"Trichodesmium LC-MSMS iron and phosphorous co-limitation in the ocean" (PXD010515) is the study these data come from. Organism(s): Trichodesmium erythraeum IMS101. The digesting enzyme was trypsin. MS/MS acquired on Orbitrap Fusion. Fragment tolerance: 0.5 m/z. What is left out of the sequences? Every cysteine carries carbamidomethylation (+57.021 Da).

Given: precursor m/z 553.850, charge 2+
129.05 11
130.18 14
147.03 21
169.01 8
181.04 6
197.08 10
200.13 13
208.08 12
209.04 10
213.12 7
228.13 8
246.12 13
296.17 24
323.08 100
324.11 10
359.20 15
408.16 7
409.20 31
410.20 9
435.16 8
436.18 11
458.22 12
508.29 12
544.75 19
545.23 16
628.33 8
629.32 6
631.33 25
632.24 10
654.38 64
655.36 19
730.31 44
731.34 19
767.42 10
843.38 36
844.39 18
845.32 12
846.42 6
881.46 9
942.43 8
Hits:
* QPNLPVVLVK - 99%
Modified residues: none | Elemental formula: C52H91N13O13 | Monoisotopic mass: 1105.6859 Da | Bond coverage: 7 of 9 | From protein: Glycosyl transferase, family 9 (Tery_0610, Q118M0) | Taxon: Trichodesmium erythraeum | Precursor neutral mass: 1105.685 Da
What each peak is:
mz,ion
129.05,y1-H2O
147.03,y1
208.08,b2-H2O
228.13,y2-H2O
246.12,y2
323.08,b3-NH3
359.20,y3
435.16,b4-H2O
436.18,b4-NH3
458.22,y4
544.75,p-H2O^2+
631.33,b6-H2O
654.38,y6
655.36,y6 isotope
730.31,b7-H2O
767.42,y7
843.38,b8-H2O
881.46,y8
942.43,b9-H2O